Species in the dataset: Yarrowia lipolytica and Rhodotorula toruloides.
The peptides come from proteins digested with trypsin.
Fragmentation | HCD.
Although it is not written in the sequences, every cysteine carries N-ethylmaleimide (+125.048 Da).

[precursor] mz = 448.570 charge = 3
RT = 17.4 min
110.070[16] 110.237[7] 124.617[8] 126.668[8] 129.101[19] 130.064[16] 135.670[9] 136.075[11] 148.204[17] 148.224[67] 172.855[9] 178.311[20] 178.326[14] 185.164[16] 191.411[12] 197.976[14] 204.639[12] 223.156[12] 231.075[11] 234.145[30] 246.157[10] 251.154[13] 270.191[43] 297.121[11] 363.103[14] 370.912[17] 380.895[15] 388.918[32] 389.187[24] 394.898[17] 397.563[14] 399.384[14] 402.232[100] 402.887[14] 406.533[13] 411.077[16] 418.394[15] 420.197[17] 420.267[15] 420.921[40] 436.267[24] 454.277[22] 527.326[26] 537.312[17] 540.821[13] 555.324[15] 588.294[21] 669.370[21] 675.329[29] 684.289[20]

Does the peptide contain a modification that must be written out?
No.

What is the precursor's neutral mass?
1342.688 Da, obtained as 3 × (m/z − 1.00728).

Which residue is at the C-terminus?
Lysine (K)

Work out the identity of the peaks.
y(1)-H2O 129.101
y(2) 234.145
b(2) 270.191
y(4) 402.232
b(4)-H2O 436.267
b(4) 454.277
a(5) 527.326
b(5)-H2O 537.312
b(5) 555.324
y(6) 588.294
b(6) 669.370
y(7) 675.329

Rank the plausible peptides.
RLPSTNSGEPASK
ID confidence: high

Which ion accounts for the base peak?
m/z 402.232 represents y(4), namely the last 4 residues (PASK), charge 1+.

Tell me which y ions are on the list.
y2, y4, y6 and y7.

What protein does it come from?
HECT-type E3 ubiquitin transferase (RHTO0S_10e05402g, A0A061B5C4, Rhodotorula toruloides), residues 3322 to 3334 (shared; other genes: 1).

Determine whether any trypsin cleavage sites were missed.
The sequence shows 1: after R1.